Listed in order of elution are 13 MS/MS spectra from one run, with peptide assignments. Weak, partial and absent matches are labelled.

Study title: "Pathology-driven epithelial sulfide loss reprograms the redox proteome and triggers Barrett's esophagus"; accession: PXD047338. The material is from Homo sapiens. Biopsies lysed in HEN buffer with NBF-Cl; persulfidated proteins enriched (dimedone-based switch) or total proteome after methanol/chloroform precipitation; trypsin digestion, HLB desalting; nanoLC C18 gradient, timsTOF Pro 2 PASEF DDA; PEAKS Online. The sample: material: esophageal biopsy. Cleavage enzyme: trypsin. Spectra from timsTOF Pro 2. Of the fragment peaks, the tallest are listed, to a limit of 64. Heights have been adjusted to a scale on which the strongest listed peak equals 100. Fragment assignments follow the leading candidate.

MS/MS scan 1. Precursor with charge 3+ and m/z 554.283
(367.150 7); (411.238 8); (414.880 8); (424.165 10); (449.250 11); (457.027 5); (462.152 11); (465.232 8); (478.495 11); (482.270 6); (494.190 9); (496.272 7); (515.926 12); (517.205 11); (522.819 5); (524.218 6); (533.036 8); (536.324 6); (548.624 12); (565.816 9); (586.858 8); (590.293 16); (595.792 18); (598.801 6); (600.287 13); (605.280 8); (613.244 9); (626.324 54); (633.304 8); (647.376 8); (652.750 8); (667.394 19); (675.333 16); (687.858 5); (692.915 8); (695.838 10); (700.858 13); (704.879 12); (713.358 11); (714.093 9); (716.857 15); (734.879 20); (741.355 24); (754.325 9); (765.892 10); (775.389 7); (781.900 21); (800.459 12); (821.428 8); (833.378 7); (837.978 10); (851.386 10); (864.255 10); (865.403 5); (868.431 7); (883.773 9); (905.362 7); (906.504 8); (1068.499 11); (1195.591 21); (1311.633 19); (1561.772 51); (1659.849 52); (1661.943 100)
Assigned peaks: 626.324 [y5+]; 741.355 [y6+ +N(+0.98)]; 1068.499 [y9+ +AQQ]; 598.801 [y10++ +K]; 1311.633 [y11+ +D]; 1561.772 [y13+ +HL]; 851.386 [y7-H2O+]; 590.293 [y10-NH3++]
Hits:
* VHLDKAQQN(+0.98)NVEHK, probability 0.45
* something unlisted, probability 0.55

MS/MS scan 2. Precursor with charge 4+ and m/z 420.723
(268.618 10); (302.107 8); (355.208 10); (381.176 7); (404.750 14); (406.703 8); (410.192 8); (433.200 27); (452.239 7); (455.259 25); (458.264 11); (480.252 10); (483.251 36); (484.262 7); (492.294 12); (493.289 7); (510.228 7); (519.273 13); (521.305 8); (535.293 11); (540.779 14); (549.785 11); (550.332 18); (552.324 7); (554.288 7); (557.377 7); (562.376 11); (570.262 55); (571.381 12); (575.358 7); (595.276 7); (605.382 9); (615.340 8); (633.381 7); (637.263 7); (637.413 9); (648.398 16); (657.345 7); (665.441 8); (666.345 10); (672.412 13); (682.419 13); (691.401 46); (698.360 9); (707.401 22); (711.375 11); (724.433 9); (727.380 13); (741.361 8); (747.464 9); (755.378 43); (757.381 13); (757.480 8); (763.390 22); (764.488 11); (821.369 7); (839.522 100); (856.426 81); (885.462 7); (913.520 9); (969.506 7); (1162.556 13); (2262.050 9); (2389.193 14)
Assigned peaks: 433.200 [y3+ +EER]; 570.262 [y4+ +H]; 698.360 [y5+ +K]; 755.378 [y6+ +G]; 856.426 [y7+ +T]; 969.506 [y8+ +I]; 549.785 [y9++ +E]; 483.251 [b5+]; 711.375 [b7+ +VE]; 540.779 [y9-H2O++]; 615.340 [b12-H2O++]; 455.259 [a5+]
Hits:
* T(-18.01)KDGVVEITGKHEER, probability 0.45
* TKD(-18.01)GVVEITGKHEER, probability 0.35
* TKDGVVE(-18.01)ITGKHEER, probability 0.05
* something unlisted, probability 0.15
Positional isomers that this scan does not fully resolve.

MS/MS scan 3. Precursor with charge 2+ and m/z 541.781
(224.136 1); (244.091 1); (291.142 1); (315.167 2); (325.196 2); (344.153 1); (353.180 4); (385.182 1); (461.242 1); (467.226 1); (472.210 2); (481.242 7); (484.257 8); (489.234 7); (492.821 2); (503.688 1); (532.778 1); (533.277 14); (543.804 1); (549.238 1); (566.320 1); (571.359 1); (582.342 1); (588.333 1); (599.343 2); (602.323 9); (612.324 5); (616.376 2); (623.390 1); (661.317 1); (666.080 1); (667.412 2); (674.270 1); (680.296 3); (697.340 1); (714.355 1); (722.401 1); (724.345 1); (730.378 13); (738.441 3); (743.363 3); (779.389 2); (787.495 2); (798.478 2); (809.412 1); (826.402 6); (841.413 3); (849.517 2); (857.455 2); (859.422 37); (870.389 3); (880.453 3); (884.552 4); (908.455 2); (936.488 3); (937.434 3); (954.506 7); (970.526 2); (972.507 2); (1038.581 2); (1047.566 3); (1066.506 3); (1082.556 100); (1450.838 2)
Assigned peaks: none made
Hits: no reliable match

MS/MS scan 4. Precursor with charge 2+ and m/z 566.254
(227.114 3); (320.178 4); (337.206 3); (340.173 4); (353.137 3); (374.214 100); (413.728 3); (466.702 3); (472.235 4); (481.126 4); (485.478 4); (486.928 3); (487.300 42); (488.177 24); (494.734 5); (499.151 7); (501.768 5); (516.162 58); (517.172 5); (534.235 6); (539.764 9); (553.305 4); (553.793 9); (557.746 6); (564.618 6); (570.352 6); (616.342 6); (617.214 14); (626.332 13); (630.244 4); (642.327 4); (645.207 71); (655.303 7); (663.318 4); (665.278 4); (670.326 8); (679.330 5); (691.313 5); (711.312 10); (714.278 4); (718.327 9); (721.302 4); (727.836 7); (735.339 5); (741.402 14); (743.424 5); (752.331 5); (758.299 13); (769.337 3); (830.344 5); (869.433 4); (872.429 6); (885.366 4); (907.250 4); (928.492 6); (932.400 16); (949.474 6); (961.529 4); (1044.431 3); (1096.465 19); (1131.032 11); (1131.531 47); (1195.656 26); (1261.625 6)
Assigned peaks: 374.214 [y3+ +AQR]; 487.300 [y4+ +I]; 616.342 [y5+ +E]; 769.337 [y6+ +E(+23.96)]; 932.400 [y7+ +Y]; 466.702 [y7++]; 516.162 [b4+]; 645.207 [b5+ +E]; 758.299 [b6+ +I]; 617.214 [a5+]; 557.746 [precursor-NH3++]
Hits:
* AQYEEIAQR, carrying an aluminium ion in place of three protons (+23.958 Da) at an undetermined site, probability 0.90

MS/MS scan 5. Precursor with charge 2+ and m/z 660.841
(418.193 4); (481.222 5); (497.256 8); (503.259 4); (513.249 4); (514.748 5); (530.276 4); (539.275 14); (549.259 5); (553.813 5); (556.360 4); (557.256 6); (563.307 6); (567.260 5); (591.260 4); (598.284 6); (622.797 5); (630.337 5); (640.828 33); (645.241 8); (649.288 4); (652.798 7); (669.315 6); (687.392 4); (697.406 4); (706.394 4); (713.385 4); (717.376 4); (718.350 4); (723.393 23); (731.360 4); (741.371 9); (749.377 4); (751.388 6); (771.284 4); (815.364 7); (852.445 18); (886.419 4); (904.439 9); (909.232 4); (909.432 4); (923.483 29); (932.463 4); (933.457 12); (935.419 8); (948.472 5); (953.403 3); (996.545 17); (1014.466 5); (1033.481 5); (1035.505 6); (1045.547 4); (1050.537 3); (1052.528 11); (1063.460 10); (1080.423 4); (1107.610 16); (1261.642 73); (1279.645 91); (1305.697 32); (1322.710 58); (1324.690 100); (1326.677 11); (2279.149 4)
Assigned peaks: 539.275 [y4+]; 723.393 [y6+ +AL]; 852.445 [y7+ +E]; 923.483 [y8+ +A]; 1052.528 [y9+ +E]; 598.284 [b6+]; 669.315 [b7+ +A]; 1035.505 [y9-NH3+]
Hits:
* S(-18.01)KAEAEALYQTK, probability 0.35
* something unlisted, probability 0.65

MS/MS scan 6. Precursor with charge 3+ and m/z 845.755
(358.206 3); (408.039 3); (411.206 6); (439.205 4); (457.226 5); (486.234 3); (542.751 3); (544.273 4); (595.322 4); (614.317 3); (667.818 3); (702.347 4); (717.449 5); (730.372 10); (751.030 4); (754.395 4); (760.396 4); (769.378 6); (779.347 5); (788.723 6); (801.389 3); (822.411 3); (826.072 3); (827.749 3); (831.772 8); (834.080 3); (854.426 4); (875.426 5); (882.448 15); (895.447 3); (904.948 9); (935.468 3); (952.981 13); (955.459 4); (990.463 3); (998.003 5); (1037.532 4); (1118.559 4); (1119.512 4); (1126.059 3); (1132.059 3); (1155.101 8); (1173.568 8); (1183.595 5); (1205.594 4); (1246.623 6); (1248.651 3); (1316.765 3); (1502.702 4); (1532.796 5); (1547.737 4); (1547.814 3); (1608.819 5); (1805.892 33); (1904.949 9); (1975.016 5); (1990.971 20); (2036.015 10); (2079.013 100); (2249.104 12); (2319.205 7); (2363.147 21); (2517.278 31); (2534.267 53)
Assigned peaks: 854.426 [y8+]; 955.459 [y9+ +T]; 1246.623 [y11+ +KY]; 1547.814 [y14+ +STI]; 1805.892 [y18+]; 1904.949 [y19+ +V]; 952.981 [y19++]; 2079.013 [y21+ +SS]; 2249.104 [y23+ +GL]; 2363.147 [y25+ +GG]; 544.273 [b7+]; 730.372 [b9+ +SV]; 1173.568 [y25-NH3++]; 769.378 [b10-H2O+]
Hits:
* ATGGGLSSVGGGSSTIKYTTTSSSSR(+0.98)K, probability 0.30
* something unlisted, probability 0.70

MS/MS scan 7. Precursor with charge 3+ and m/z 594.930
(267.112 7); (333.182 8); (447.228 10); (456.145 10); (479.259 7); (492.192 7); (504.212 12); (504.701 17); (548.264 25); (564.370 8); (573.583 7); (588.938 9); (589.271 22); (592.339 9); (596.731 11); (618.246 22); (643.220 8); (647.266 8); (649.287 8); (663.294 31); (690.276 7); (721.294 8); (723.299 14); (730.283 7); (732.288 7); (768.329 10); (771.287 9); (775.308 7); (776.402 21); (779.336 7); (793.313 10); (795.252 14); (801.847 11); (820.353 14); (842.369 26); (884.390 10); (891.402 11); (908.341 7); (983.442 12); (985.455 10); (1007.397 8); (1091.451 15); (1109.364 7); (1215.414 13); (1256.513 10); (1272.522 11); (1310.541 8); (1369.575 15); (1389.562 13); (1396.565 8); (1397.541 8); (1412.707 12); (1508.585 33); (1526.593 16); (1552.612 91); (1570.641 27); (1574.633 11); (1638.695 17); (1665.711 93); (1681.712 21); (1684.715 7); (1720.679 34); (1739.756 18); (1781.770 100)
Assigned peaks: 333.182 [y3+ +ADK]; 447.228 [y4+ +N]; 548.264 [y5+ +T]; 663.294 [y6+ +D]; 721.294 [y12++]; 1570.641 [y13+ +E]; 842.369 [y14++ +I]; 479.259 [b4+]; 592.339 [b5+ +I]; 1007.397 [b8+ +M(+15.99)ED(+23.96)]; 504.212 [b8++]; 1552.612 [y13-H2O+]; 1665.711 [y14-H2O+]; 588.938 [precursor-H2O+++]
Hits:
* VIEHIM(+15.99)EDLDTNADK and an aluminium ion in place of three protons (+23.958 Da), position not fixed by the fragments, probability 0.90

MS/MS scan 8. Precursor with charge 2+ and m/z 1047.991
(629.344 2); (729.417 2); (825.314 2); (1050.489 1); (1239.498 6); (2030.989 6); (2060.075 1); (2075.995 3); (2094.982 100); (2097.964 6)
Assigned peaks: 825.314 [y7+]; 1239.498 [y10+ +PW(+15.99)D]; 629.344 [b6+]; 2094.982 [precursor+]
Hits:
* SSILLDVKPW(+15.99)DDETDM(+15.99)AK, probability 0.30
* SSILLDVKP(+15.99)WDDETDM(+15.99)AK, probability 0.05
* something unlisted, probability 0.65
Positional isomers that this scan does not fully resolve.

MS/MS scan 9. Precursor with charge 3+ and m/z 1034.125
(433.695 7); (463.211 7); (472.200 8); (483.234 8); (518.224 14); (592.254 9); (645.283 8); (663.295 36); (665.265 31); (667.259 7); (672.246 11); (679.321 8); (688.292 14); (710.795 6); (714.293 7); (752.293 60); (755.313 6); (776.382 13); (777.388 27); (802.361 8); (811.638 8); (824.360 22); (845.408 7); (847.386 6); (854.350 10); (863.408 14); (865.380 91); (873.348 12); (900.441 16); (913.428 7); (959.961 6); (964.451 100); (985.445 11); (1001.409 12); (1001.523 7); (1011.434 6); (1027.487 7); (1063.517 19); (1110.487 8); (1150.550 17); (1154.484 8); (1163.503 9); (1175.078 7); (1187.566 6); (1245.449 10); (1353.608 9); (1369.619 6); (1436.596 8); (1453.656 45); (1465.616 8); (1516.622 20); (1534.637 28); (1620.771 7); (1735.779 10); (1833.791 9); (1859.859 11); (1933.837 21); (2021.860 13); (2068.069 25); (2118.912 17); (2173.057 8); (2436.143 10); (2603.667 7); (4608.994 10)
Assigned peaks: 518.224 [y4+]; 665.265 [y5+ +M(+15.99)]; 752.293 [y6+ +S]; 865.380 [y7+ +L]; 964.451 [y8+ +V]; 1063.517 [y9+ +V]; 1150.550 [y10+ +S]; 1453.656 [y13+ +SDT]; 845.408 [y15++ +HV]; 959.961 [y17++ +QT]; 824.360 [b14++]; 2436.143 [b22+]; 847.386 [y7-H2O+]; 1933.837 [b17-NH3+]; 2118.912 [b19-H2O+]
Hits:
* MFFD(-18.01)AELSQMQTHVSDTSVVLSM(+15.99)DNNR, probability 0.10
* MFFDAELS(-18.01)QMQTHVSDTSVVLSM(+15.99)DNNR, probability 0.10
* MFFDAE(-18.01)LSQMQTHVSDTSVVLSM(+15.99)DNNR, probability 0.10
* something unlisted, probability 0.70
Positional isomers that this scan does not fully resolve.

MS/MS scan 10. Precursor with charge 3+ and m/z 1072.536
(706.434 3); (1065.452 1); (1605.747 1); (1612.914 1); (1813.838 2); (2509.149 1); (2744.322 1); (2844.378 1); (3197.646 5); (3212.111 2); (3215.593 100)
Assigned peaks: 706.434 [y6+]; 1612.914 [y14+]; 1813.838 [b18+]; 2744.322 [b26+]; 3215.593 [precursor+]
Hits:
* TTGIVM(+31.99)DSGDGVTHTVPIYEGYALPHAILR, probability 0.30
* something unlisted, probability 0.70

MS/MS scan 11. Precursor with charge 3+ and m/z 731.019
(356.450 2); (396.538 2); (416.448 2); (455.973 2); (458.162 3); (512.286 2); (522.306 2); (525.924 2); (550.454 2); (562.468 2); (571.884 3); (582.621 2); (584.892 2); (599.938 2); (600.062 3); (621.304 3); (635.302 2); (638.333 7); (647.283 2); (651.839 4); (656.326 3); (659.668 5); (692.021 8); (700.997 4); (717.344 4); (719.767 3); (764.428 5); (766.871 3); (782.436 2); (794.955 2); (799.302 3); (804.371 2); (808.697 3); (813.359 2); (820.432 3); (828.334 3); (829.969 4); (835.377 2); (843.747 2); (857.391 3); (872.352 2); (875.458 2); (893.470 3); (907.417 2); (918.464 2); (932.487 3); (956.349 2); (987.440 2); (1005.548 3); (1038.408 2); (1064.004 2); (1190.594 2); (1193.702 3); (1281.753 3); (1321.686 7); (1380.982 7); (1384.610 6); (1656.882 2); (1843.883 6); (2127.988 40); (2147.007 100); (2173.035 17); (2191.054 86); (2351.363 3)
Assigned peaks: 522.306 [y4+]; 764.428 [y6+ +EL]; 893.470 [y7+ +E]; 621.304 [y15+++]; 835.377 [b14++]; 875.458 [y7-H2O+]; 1843.883 [y15-H2O+]; 2191.054 [precursor+]
Hits:
* TDLEM(+15.99)QIEGLKEELAYLR, carrying an aluminium ion in place of three protons (+23.958 Da) at an undetermined site, probability 0.40
* something unlisted, probability 0.60

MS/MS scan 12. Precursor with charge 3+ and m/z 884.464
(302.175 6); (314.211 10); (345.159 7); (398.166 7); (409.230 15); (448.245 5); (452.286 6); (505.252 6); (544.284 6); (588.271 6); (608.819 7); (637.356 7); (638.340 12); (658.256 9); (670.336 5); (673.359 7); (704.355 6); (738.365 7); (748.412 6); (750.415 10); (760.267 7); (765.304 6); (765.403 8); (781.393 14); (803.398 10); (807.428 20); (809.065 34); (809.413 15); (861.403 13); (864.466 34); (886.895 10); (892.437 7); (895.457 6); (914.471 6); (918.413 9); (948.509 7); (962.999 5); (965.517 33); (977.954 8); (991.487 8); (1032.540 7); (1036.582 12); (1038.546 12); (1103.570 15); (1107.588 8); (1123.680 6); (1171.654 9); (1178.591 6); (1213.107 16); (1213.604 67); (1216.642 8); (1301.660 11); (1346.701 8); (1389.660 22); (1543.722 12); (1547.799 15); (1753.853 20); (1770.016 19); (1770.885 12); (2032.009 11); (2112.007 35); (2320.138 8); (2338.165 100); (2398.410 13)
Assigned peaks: 409.230 [y3+ +PHR]; 750.415 [y6+ +IID]; 864.466 [y8+ +GG]; 965.517 [y9+ +T]; 1107.588 [y11+ +AA]; 2338.165 [y22+]; 1213.107 [y23++ +S]; 314.211 [b3+ +LIS]; 1103.570 [b10+]; 1216.642 [b11+ +L]; 2320.138 [y22-H2O+]; 1770.885 [b17-NH3+]
Hits:
* LISP(+15.99)ESTVM(+15.99)LLEAQAATGGIIDPHR, probability 0.35
* something unlisted, probability 0.65

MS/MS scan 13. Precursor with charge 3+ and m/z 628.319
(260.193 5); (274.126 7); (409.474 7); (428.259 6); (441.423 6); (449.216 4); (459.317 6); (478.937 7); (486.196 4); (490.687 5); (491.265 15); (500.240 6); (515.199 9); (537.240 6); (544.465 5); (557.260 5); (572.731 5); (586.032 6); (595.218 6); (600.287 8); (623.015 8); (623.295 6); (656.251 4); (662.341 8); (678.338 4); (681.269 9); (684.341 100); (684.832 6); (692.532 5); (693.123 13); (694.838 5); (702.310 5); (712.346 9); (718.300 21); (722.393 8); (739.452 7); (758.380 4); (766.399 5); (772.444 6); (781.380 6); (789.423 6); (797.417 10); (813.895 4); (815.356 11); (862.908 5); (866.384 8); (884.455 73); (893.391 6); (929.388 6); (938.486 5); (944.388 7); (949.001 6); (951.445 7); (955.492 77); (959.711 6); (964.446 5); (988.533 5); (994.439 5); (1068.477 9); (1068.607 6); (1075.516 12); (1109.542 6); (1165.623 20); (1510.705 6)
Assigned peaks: 684.341 [y5+]; 797.417 [y6+ +I]; 884.455 [y7+ +S]; 955.492 [y8+ +A]; 1165.623 [y10+ +PI]; 718.300 [b7+]; 815.356 [b8+ +P]; 449.216 [y3-NH3+]; 938.486 [y8-NH3+]; 1068.477 [b11-H2O+]
Hits:
* GQETSTNPIASIFAW(+3.99)TR, probability 0.35
* something unlisted, probability 0.65